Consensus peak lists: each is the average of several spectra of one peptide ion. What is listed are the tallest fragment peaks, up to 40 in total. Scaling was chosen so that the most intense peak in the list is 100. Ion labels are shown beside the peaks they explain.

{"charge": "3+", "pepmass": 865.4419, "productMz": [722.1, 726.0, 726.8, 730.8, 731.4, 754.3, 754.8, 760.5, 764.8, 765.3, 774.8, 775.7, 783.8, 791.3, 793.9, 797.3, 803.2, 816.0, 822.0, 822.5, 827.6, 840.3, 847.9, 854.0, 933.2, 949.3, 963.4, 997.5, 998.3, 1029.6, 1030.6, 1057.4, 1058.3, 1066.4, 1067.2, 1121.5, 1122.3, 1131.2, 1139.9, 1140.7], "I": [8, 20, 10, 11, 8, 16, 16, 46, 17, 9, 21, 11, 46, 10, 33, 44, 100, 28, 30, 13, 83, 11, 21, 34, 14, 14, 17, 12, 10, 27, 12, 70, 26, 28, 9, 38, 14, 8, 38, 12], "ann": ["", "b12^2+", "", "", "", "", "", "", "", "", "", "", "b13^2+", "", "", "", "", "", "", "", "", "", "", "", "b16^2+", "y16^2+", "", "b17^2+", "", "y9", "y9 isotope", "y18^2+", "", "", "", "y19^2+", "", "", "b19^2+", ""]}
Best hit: DTHKSEIAHRFKDLGEEHFKGL [fairly high, 90%]
Formula: C115H176N34O35
Backbone bonds with an ion: 8 of 21
Protein: Albumin (ALB, P02769)
Residues: 25-46

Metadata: Material from Bos taurus was analysed. Which fragmentation method? CID. Fragment m/z values are accurate only to about 0.5.